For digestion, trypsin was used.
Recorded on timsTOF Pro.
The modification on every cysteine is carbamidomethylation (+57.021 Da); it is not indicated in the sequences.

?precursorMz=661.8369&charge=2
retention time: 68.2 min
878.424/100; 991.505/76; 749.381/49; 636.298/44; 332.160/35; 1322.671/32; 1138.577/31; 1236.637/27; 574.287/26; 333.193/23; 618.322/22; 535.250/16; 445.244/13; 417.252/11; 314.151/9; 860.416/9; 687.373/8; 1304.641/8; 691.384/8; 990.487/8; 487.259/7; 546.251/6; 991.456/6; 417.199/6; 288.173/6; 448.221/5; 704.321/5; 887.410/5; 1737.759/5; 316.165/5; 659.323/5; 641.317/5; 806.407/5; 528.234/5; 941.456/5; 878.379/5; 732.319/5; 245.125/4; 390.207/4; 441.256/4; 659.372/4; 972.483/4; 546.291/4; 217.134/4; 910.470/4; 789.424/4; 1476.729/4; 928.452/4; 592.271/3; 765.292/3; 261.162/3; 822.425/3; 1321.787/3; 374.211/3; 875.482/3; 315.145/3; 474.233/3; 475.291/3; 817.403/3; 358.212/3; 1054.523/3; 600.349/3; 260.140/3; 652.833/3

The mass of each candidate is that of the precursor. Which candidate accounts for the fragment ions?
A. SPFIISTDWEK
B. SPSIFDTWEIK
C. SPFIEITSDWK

SPFIEITSDWK, candidate C. Per candidate, the matched b and y ions number 6 for A, 2 for B and 14 for C.

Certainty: 0.99
Peak annotations:
878.424 y7
991.505 y8
749.381 y6
636.298 y5
332.160 b3
1138.577 y9
574.287 b5
333.193 y2
618.322 y10++
535.250 y4
445.244 b4
417.252 a4
314.151 b3-H2O
860.416 y7-H2O
687.373 b6
990.487 b9
417.199 internal-ITSD
448.221 y3
316.165 y2-NH3
659.372 a6
546.291 a5
261.162 internal-FI
358.212 internal-PFI
652.833 precursor-H2O++